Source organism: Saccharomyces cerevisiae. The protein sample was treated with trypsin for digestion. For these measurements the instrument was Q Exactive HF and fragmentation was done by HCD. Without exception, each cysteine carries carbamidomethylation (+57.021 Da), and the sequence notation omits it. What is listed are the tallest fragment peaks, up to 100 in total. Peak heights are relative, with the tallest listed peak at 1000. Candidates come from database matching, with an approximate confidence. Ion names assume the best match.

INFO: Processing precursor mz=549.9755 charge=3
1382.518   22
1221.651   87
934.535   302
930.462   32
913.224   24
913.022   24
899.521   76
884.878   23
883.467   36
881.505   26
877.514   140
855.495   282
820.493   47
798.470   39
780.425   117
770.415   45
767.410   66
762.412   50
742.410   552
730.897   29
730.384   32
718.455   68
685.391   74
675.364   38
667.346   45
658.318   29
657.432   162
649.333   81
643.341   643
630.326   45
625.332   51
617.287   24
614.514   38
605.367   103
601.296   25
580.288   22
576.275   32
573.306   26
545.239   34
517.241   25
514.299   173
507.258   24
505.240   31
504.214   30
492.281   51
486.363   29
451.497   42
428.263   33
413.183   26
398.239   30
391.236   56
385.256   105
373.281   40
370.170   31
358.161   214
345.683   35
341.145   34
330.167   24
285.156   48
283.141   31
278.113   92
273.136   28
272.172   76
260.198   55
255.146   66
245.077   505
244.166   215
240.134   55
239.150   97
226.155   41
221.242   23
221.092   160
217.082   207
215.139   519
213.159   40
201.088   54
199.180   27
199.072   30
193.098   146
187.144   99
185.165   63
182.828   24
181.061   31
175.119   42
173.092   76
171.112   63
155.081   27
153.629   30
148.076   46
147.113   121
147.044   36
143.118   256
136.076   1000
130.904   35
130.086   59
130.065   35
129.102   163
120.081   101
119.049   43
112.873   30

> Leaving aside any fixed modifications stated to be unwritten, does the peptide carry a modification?
None to report.

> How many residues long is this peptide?
14 amino acid residues.

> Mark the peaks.
Imm-F	120.081
y(1)-H2O+	129.102
y(1)-NH3+	130.086
Imm-Y	136.076
a(2)+	143.118
y(1)+	147.113
b(2)+	171.112
y(2)-H2O+	226.155
y(2)+	244.166
internal-PNE	341.145
y(3)+	391.236
y(4)+	492.281
y(5)+	605.367
y(11)++	675.364
y(6)+	718.455
y(12)-NH3++	730.897
b(13)-H2O++	742.410
b(7)+	767.410
y(13)-NH3++	780.425
y(7)+	881.505
b(8)+	930.462
y(10)+	1221.651

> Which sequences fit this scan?
1. AVQKPNEYIITFPK: 99%
Probable second peptide in the scan: DELVEELPR, charge 2, m/z 550.28; its peaks: y(1)+ 175.119, b(2)+ 245.077, y(2)+ 272.172, b(3)+ 358.161, y(3)+ 385.256, y(4)+ 514.299, y(5)+ 643.341, y(7)+ 855.495